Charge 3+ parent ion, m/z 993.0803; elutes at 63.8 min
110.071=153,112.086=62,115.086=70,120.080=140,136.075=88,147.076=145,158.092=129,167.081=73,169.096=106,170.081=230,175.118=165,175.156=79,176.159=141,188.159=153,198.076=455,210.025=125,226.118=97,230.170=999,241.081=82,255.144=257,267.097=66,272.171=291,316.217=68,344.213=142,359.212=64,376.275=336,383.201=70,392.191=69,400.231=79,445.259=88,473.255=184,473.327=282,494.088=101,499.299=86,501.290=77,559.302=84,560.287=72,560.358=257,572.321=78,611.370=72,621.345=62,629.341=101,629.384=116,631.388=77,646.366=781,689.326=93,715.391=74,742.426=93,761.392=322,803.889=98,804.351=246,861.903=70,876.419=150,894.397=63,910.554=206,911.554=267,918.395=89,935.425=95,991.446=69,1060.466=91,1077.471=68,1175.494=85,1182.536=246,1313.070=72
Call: [TMT6plex]-NESEDNK[TMT6plex]FS[Phospho]DDS[Phospho]DDDFVQPR (secure)
PTMs: a TMT 6/10/11-plex tag on the N-terminus, a TMT 6/10/11-plex tag on K7, phosphorylation on S9 and phosphorylation on S12
Chemical formula: C112[13C]8H181N29[15N]2O53P2
Precursor error: +2.9 ppm
Cleavages seen: 14 of 19
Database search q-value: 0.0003
Protein: Transcription intermediary factor 1-alpha (TRIM24, O15164)
Organism: Homo sapiens
Stretches of unproven order: K7-S12
Fragment annotation:
112.086	imm R-NH3
120.080	imm F
158.092	y1-NH3
175.118	y1
230.170	intact tag
255.144	y2-NH3
272.171	y2
316.217	a1
344.213	b1
383.201	y3-NH3
400.231	y3
445.259	a2
473.255	b2
499.299	y4
560.287	b3
629.341	y5-NH3
646.366	y5
689.326	b4
761.392	y6
803.889	b10-H3PO4^2
804.351	b5
876.419	y7
918.395	b6
991.446	y8
1060.466	y9-H3PO4
1175.494	y10-H3PO4

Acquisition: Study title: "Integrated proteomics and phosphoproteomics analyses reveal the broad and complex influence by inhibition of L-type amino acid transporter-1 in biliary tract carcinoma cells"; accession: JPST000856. Source species: Homo sapiens. Enzyme: trypsin. The spectra were recorded on Q Exactive.